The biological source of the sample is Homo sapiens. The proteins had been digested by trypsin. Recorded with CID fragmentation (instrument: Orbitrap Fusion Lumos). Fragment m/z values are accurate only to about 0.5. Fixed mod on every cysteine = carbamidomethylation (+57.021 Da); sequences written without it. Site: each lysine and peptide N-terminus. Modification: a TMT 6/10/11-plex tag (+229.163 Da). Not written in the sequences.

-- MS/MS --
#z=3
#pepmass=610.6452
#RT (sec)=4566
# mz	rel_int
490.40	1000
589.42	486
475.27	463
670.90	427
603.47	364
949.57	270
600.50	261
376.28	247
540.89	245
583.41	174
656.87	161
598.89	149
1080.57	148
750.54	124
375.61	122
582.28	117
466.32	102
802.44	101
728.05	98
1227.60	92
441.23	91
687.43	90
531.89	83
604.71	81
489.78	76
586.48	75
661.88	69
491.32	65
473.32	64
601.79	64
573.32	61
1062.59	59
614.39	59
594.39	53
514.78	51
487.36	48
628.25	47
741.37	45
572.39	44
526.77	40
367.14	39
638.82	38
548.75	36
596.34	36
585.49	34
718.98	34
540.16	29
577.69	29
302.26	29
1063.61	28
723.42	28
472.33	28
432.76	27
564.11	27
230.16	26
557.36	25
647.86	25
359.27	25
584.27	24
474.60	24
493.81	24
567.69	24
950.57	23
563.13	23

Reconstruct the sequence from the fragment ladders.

The uncharged mass of the precursor at m/z 610.6452 (3+) is 1828.914 Da.

We read the y series from the C-terminus, starting from water plus a proton (19.018):
y1 376.28: +357.26 = K(+229.16)
y2 490.40: +114.12 = N
y3 603.47: +113.07 = L/I
y4 750.54: +147.07 = maybe F, or M(+15.99)
Last y ion to MH+: 1079.38 = an unresolved gap

Series: b; read from: N-terminus; start: a proton (1.007):
b1 359.27: +358.26 = E with the terminal +229.16
b2 487.36: +128.09 = Q
b3 600.50: +113.14 = L/I
b4 687.43: +86.93 = S
b5 802.44: +115.01 = D
b6 949.57: +147.13 = maybe F, or M(+15.99)
b7 1080.57: +131.00 = M
b8 1227.60: +147.03 = maybe F, or M(+15.99)
From the final b ion to the full peptide (MH+, water subtracted): 584.31 = an unresolved gap

Putting the steps together: EQLSD(147.13 Da)M(147.03 Da)LNK. This is not a full sequence. I and L are not distinguished.

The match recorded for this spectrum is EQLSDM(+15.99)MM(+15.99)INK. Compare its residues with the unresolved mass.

- M(+15.99): calculated 147.035, observed 147.13
- M(+15.99): calculated 147.035, observed 147.03
Its calculated mass is 1828.914 Da, and the precursor gives 1828.914.

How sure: near certain
Peak assignments: y(3) 2+ 302.26, b(1) 359.27, y(1) 376.28, y(5) 2+ 441.23, b(6)-H2O 2+ 466.32, y(2)-H2O 472.33, y(2)-NH3 473.32, b(6) 2+ 475.27, b(2) 487.36, y(2) 490.40, y(2) isotope 491.32, y(6) 2+ 514.78, b(7)-H2O 2+ 531.89, b(7) 2+ 540.89, b(3)-NH3 583.41, b(3)-NH3 isotope 584.27, y(3)-H2O 585.49, y(3)-NH3 586.48, b(3) 600.50, y(3) 603.47, b(8) 2+ 614.39, b(9)-H2O 2+ 661.88, b(9) 2+ 670.90, b(4) 687.43, b(10)-H2O 2+ 718.98, b(10) 2+ 728.05, y(4) 750.54, b(5) 802.44, b(6) 949.57, b(6) isotope 950.57, b(7)-H2O 1062.59, b(7)-H2O isotope 1063.61, b(7) 1080.57, b(8) 1227.60